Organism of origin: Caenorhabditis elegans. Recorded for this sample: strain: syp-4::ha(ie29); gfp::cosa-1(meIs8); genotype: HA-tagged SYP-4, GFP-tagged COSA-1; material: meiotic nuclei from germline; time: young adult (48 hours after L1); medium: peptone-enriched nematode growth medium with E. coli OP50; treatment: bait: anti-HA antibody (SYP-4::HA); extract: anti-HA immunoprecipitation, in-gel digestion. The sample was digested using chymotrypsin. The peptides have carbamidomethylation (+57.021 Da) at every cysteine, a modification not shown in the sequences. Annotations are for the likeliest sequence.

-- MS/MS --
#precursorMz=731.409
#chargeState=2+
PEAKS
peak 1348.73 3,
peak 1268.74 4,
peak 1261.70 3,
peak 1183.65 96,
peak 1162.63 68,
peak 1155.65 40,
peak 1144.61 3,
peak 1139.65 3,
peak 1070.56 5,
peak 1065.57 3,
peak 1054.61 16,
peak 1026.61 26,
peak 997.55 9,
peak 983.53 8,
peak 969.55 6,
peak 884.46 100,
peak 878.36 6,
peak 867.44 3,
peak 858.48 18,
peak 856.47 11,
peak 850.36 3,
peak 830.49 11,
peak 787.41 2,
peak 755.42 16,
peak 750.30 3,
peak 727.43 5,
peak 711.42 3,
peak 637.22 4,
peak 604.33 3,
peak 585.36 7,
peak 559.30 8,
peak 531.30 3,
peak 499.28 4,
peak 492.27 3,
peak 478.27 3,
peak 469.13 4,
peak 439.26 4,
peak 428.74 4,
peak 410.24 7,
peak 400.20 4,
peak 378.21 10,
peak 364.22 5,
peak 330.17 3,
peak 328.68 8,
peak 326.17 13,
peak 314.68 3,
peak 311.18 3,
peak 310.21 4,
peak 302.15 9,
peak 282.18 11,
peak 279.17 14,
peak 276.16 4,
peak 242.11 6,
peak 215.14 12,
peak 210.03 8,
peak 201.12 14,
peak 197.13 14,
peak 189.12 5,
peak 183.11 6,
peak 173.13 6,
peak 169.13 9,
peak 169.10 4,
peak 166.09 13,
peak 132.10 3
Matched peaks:
  166.09 y1 +F
  279.17 y2 +I
  604.33 y5 +PVE
  1065.57 y9
  1162.63 y10 +P
  1261.70 y11 +V
  1348.73 y12 +S
  201.12 b2 +LS
  711.42 b7
  858.48 b8 +F
  478.27 b9++ +P
  1054.61 b10 +V
  1183.65 b11 +E
  1144.61 y10-H2O
  183.11 b2-H2O
  282.18 b3-H2O
  173.13 a2
  830.49 a8
  1026.61 a10
  1155.65 a11
  311.18 internal PGR
  326.17 internal PVE
  439.26 internal PVEI
  559.30 internal PGRTF
Call: LSVPGRTFPVEIF
Estimated probability: 99%
Mods: none
Bonds covered: 10 of 12
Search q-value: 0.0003
From protein: Pre-mRNA-splicing factor ATP-dependent RNA helicase ddx-15 (ddx-15, Q20875)
Position in protein: 254-266